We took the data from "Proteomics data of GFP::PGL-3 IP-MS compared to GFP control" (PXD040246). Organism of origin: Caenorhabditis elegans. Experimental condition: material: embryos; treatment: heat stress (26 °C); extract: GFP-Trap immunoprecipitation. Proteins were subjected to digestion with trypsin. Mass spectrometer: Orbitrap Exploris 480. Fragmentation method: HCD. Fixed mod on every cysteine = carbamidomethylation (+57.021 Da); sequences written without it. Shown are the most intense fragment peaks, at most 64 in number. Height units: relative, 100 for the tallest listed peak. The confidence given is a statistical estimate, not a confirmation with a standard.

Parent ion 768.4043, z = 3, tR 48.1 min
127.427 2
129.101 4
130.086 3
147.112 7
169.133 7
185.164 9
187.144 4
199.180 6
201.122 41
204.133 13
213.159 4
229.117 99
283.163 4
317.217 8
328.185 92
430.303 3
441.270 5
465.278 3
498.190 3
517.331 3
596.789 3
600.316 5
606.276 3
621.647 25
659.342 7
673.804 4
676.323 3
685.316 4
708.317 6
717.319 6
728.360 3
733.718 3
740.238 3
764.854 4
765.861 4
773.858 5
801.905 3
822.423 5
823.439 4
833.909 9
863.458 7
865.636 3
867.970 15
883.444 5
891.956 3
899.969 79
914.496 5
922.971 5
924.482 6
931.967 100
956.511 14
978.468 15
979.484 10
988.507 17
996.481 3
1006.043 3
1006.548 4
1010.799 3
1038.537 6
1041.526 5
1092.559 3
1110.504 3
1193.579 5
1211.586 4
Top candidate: DLVIPVTM[Oxidation]RPEVDSM[Oxidation]ASLLGK, probability 99%
Elemental formula: C99H171N25O33S2 | Intensity explained: 71% | Cleavages seen: 10 of 20 | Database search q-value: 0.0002 | Source protein: Histone RNA hairpin-binding protein (cdl-1, Q09599)
Explained peaks: 129.101 is y1-H2O; 130.086 is y1-NH3; 147.112 is y1; 185.164 is int. LV-CO; 201.122 is a2; 204.133 is y2; 213.159 is int. LV; 229.117 is b2; 317.217 is y3; 328.185 is b3; 430.303 is y4; 441.270 is b4; 517.331 is y5; 659.342 is y18(3+); 801.905 is y15-CH4SO(2+); 833.909 is y15(2+); 883.444 is y16(2+); 899.969 is y17-CH4SO(2+); 931.967 is y17(2+); 956.511 is y18-CH4SO(2+); 988.507 is y18(2+); 1041.526 is b19-H2O(2+)